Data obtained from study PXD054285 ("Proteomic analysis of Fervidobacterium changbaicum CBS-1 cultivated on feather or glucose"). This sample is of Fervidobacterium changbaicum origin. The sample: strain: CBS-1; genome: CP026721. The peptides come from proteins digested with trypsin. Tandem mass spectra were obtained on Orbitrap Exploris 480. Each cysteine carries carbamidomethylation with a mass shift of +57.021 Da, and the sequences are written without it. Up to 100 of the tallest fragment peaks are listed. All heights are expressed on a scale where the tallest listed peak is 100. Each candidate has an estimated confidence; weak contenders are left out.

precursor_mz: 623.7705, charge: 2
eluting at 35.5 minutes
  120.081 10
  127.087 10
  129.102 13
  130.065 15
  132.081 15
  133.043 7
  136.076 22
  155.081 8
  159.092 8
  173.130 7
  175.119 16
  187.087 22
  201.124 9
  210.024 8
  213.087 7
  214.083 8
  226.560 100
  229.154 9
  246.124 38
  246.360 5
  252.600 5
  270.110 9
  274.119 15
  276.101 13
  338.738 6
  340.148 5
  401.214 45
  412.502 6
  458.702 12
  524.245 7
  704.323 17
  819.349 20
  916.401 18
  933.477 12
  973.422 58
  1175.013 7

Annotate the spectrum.
175.12: y1; 401.21: y3; 704.32: y6; 819.35: y7; 916.40: y8; 458.70: y8(2+); 973.42: y9; 274.12: b2; 246.12: a2; 127.09: int GP-CO; 155.08: int GP; 213.09: int PD; 270.11: int GPD; 159.09: imm. W

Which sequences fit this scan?
SWGPDSTDPER (confident, 99%)